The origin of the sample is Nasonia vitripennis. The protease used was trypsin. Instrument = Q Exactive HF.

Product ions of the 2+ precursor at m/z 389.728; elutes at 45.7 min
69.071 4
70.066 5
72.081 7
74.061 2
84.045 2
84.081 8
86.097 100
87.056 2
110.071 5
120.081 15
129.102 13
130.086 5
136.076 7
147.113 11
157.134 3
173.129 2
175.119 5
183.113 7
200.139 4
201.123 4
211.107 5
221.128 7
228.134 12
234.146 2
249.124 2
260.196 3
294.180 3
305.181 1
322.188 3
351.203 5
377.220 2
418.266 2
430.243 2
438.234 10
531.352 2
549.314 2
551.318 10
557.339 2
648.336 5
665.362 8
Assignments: 147.113 [y(1)+]; 294.180 [y(2)+]; 351.203 [y(3)+]; 438.234 [y(4)+]; 551.318 [y(5)+]; 665.362 [y(6)+]; 228.134 [b(2)+]; 129.102 [y(1)-H2O+]; 130.086 [y(1)-NH3+]; 648.336 [y(6)-NH3+]; 211.107 [b(2)-NH3+]; 200.139 [a(2)+]; 173.129 [LS-CO internal]; 183.113 [LS-H2O internal]; 201.123 [LS internal]; 84.081 [imm K-NH3]; 86.097 [imm L/I]; 87.056 [imm N]; 120.081 [imm F]
Potential peptides:
1. INLSGFK [99%]
Elemental formula: C36H59N9O10; Intensity explained: 76%; Protein match: Large ribosomal subunit protein eL6 (A0A7M7QWL5); Residues: 183-189; Measured neutral mass: 777.441 Da